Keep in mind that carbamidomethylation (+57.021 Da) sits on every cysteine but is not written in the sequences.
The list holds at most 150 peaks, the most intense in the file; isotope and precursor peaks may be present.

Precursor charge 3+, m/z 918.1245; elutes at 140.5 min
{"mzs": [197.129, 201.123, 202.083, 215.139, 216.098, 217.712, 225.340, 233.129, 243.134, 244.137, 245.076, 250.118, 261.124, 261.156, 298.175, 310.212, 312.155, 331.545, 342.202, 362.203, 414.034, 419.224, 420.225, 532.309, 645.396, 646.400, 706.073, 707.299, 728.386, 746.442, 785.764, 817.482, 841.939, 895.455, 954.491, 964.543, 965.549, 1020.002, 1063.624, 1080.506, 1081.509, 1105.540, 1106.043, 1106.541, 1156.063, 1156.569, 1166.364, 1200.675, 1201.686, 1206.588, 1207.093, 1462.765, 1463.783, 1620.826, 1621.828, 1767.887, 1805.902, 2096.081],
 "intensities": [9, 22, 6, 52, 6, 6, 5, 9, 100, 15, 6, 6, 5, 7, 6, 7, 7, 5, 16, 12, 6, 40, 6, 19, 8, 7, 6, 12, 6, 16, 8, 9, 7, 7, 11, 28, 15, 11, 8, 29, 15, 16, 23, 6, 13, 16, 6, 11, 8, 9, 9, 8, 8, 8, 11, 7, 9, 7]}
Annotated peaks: 261.156 y3 +GGK | 362.203 y4 +T | 419.224 y5 +G | 532.309 y6 +I | 645.396 y7 +L | 746.442 y8 +T | 817.482 y9 +A | 964.543 y10 +F | 1063.624 y11 +V | 1200.675 y12 +H | 1462.765 y14 +FD | 1620.826 y16 +GT | 1805.902 y18 +NA | 243.134 b2 +LE | 342.202 b3 +V | 215.139 a2 | 201.123 int VT | 216.098 int TN | 244.137 b2 isotope | 420.225 y5 isotope | 646.400 y7 isotope | 965.549 y10 isotope | 1201.686 y12 isotope | 1621.828 y16 isotope
Proposed peptide: LEVTTGNMTNAGTFDHVFATLIGTGGK
Confidence in the match: 99%
Mods: none; Molecular formula: C120H190N32O40S; Theoretical neutral mass: 2751.3538 Da; Share of listed intensity explained: 58%; Protein: Si:dkey-17e16.9 (LOC115573718, A0A671WV23); Protein's organism: Sparus aurata

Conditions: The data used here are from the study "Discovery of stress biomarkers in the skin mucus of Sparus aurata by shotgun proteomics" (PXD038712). Source organism: Sparus aurata. Sample conditions: material: skin mucus; treatment: hypoxia. enzyme=trypsin. The spectra were recorded on Q Exactive.